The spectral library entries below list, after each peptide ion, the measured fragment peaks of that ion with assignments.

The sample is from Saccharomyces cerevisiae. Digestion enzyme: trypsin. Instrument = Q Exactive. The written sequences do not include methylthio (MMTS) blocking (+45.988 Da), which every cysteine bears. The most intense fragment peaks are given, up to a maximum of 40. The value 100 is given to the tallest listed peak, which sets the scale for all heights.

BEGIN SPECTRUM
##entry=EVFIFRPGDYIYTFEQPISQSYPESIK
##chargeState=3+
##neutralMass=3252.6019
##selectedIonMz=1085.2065
mz	Rel. Int.	Ion
229.117	11	b2
240.097	7	internal EQ-18
247.106	6
249.123	12	internal TF
258.108	6	internal EQ
277.118	12	internal FE
347.228	10	y3
376.186	11	b3
378.163	6	internal TFE
405.174	9	internal FEQ
573.322	73	y5
624.825	11	y11^2
658.315	6
679.847	7	y12-18^2
736.388	14	y6
792.441	19	b6
823.416	22	y7
934.452	6	y8-17
951.474	7	y8
1038.506	40	y9
1061.535	15	b9
1151.593	9	y10
1224.598	15	b10
1248.643	100	y11
1309.688	9	a11
1319.680	6	b11-18
1337.684	29	b11
1359.676	15	y12-17
1376.704	9	y12
1472.742	9
1500.742	19	b12
1501.750	20	b12 isotope
1505.747	9	y13
1583.791	8	b13-18
1601.794	12	b13
1748.859	6	b14
1749.879	7
1877.906	16	b15
2005.973	17	b16
2007.943	13
END SPECTRUM
P(correct): 99%

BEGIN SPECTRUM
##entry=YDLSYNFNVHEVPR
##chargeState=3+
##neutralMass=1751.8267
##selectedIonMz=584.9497
mz	Rel. Int.	Ion
129.102	28
130.086	12
136.076	100	imm Y
147.112	19
155.081	6
173.092	13
175.119	20	y1
187.144	12
199.180	20
201.123	8	internal LS
211.144	25
212.102	13
223.109	11
233.091	24
251.101	28	a2
262.119	7	internal NF
272.171	26	y2
276.154	7
279.097	28	b2
310.212	16
371.240	13	y3
375.224	18
386.178	21
439.255	17
499.260	22	y8^2
500.280	19	y4
564.349	6
576.790	6
637.340	43	y5
701.406	16
736.414	14	y6
829.470	14
850.451	26	y7
925.529	7
958.513	13
987.545	22
997.523	15	y8
1042.602	13
1072.550	13
1111.555	12	y9
END SPECTRUM
P(correct): 99%